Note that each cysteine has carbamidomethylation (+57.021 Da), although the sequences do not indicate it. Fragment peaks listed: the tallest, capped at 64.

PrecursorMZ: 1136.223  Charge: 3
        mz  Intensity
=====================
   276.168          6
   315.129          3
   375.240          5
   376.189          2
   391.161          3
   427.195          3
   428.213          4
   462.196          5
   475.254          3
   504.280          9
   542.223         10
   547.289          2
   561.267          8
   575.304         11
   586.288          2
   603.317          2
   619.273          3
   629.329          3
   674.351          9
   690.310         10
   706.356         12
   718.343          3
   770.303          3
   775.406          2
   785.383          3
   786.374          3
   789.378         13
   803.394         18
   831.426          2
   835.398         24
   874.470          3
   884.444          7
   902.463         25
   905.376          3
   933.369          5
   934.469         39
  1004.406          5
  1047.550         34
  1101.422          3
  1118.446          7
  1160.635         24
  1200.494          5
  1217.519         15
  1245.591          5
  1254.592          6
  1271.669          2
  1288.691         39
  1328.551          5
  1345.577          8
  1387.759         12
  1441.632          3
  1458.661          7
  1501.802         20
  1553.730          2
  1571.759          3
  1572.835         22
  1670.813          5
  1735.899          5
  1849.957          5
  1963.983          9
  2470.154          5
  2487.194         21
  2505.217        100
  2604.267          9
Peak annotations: 276.168 -> y2, 375.240 -> y3, 504.280 -> y4, 706.356 -> y6, 835.398 -> y7, 934.469 -> y8, 1047.550 -> y9, 1160.635 -> y10, 1288.691 -> y11, 1387.759 -> y12, 1501.802 -> y13, 1572.835 -> y14, 1735.899 -> y15, 1849.957 -> y16, 1963.983 -> y17, 2505.217 -> y23, 2604.267 -> y24, 428.213 -> b4, 674.351 -> b6, 803.394 -> b7, 902.463 -> b8, 1271.669 -> y11-NH3, 2487.194 -> y23-H2O, 785.383 -> b7-H2O, 786.374 -> b7-NH3, 884.444 -> b8-H2O, 874.470 -> a8, 315.129 -> internal ADQ, 376.189 -> internal FVE, 391.161 -> internal DQF, 462.196 -> internal ADQF, 475.254 -> internal FVEV, 542.223 -> internal PGGTN(+0.98)N
Shortlist:
1. IADQFVEVPGGTN(+0.98)NNNYANVQLIVEMAEVTR - 40%
2. IADQFVEVPGGTNN(+0.98)NNYANVQLIVEMAEVTR - 40%
3. IADQFVEVPGGTNNN(+0.98)NYANVQLIVEMAEVTR - 10%
These differ only in where the modification sits.
Observed mass: 3405.647 Da

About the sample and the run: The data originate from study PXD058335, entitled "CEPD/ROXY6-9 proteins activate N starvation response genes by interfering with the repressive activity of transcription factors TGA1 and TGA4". Source species: Arabidopsis thaliana. Experimental condition: strain: Col-0; material: root; treatment: biotin 150 µM, 1 h; extract: streptavidin pull-down of biotinylated proteins. The proteins were cleaved with trypsin. Analysis was carried out on Q Exactive HF. Peaks come from MaxQuant's processed lists, in which most multiply charged fragments are given as 1+.